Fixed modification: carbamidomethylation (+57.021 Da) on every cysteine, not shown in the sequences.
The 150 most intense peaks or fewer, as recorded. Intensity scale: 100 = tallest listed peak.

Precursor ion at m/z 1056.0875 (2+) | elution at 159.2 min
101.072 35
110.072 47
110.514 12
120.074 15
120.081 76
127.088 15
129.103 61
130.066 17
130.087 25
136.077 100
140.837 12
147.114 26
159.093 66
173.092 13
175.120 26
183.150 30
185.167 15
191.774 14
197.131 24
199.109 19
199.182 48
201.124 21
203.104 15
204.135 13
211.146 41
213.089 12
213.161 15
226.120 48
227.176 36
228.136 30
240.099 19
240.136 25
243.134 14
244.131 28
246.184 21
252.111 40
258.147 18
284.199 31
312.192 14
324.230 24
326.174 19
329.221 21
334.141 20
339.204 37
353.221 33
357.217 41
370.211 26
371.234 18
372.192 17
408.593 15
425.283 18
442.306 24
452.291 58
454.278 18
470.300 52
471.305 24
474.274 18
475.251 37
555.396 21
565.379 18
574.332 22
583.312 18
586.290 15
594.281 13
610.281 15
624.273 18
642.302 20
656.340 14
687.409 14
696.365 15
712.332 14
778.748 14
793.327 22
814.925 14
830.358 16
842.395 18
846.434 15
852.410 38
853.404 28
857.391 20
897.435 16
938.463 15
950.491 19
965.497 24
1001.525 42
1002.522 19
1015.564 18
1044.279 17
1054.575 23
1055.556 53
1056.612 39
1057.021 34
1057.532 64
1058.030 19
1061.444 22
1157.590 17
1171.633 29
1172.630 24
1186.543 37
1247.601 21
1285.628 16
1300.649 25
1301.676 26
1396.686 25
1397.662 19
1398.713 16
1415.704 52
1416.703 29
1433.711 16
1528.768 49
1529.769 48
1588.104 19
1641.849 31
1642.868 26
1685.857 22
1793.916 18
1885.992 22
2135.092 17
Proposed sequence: LLGSVILDEGIAENIVNDVK (confident, 99%)
Chemical formula: C93H159N23O32 | Precursor mass error: +3.9 ppm | Bonds covered: 14 of 19 | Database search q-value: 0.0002 | From protein: Bifunctional AAA family ATPase chaperone/translocase (CAALFM_CR05970CA, Q5A283)
Peak labels:
| m/z | ion |
|---|---|
| 129.103 | y1-H2O |
| 130.087 | y1-NH3 |
| 147.114 | y1 |
| 199.182 | a2 |
| 226.120 | int. GSV-H2O |
| 227.176 | b2 |
| 240.136 | int. LGS-H2O |
| 244.131 | int. GSV |
| 246.184 | y2 |
| 258.147 | int. LGS |
| 284.199 | b3 |
| 353.221 | b4-H2O |
| 357.217 | int. LGSV |
| 371.234 | b4 |
| 442.306 | a5 |
| 452.291 | b5-H2O |
| 470.300 | b5 |
| 471.305 | b5+i |
| 475.251 | y4 |
| 565.379 | b6-H2O |
| 574.332 | y5 |
| 687.409 | y6 |
| 1001.525 | y9 |
| 1002.522 | y9+i |
| 1171.633 | y11 |
| 1172.630 | y11+i |
| 1300.649 | y12 |
| 1415.704 | y13 |
| 1416.703 | y13+i |
| 1528.768 | y14 |
| 1529.769 | y14+i |
| 1641.849 | y15 |

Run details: Taxonomy: Candida albicans. Sample conditions: material: isolated mitochondria; extract: FASP trypsin digest. The proteins underwent trypsin digestion. Data were collected with HCD fragmentation on LTQ Orbitrap Elite.